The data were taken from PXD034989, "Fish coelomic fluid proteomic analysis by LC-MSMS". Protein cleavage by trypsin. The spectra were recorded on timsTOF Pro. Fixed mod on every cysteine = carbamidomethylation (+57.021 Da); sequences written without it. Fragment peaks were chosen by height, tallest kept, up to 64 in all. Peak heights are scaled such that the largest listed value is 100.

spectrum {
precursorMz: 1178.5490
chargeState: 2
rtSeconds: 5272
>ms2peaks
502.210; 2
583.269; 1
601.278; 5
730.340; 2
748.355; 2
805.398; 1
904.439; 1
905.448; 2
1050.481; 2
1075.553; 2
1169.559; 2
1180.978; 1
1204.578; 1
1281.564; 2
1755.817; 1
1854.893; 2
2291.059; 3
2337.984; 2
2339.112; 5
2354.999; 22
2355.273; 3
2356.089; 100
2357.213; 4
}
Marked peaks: 1075.553 -> y_9+; 1204.578 -> y_10+; 1755.817 -> y_15+; 1854.893 -> y_16+; 502.210 -> b_5+; 601.278 -> b_6+; 748.355 -> b_7+; 904.439 -> b_9+; 1281.564 -> b_12+; 583.269 -> b_6-H2O+; 730.340 -> b_7-H2O+; 1169.559 -> parent-H2O++; 2356.089 -> parent+; 905.448 -> b_9+ isotope
Proposed sequence: EESGVVFGVM(ox)TEPDLEELGFR
Assignment confidence: fairly confident
Precursor mass error: -4.5 ppm
Intensity explained: 74%
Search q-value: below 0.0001
Neutral mass: 2355.083 Da